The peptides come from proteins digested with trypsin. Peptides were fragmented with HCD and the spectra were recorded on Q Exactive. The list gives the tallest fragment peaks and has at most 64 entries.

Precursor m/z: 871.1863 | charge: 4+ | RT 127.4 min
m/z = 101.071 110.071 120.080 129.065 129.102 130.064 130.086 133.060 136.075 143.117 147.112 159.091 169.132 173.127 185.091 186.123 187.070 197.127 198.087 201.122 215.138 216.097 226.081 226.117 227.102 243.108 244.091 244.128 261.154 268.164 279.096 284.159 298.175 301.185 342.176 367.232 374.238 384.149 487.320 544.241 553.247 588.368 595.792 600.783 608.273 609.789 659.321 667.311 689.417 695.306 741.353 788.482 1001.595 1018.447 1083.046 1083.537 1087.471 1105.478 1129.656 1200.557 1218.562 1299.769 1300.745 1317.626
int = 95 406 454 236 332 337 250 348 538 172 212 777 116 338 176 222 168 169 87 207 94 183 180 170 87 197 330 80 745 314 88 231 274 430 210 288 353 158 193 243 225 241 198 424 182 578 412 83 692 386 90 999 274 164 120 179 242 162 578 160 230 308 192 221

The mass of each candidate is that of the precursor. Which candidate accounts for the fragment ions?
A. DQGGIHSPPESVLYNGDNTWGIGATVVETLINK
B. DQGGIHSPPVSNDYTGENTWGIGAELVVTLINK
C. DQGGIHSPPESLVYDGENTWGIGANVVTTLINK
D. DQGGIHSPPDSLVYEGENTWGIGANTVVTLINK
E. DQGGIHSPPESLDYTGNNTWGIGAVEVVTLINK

C (DQGGIHSPPESLVYDGENTWGIGANVVTTLINK). Matched b and y fragment ions: 14 for A, 8 for B, 21 for C, 11 for D and 14 for E.

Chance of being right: 99%
Interpreted peaks:
101.071	Imm-Q
110.071	Imm-H
129.065	internal GA
129.102	y1-H2O
130.086	y1-NH3
136.075	Imm-Y
147.112	y1
159.091	Imm-W
173.127	internal SL-CO
185.091	internal SP
187.070	internal GE
197.127	internal TL-H2O
201.122	internal SL
215.138	internal TL
216.097	a2
226.081	b2-H2O
227.102	internal PE
243.108	internal QGG
244.091	b2
244.128	y2-NH3
261.154	y2
279.096	internal YD
342.176	internal GANV
374.238	y3
487.320	y4
544.241	b11-H2O^2+
553.247	b11^2+
588.368	y5
600.783	b12-H2O^2+
608.273	b6
609.789	b12^2+
659.321	b13^2+
667.311	a7
689.417	y6
695.306	b7
788.482	y7
1001.595	y9
1018.447	b10
1083.046	y20^2+
1087.471	b11-H2O
1105.478	b11
1129.656	y11
1200.557	b12-H2O
1218.562	b12
1299.769	y13
1317.626	b13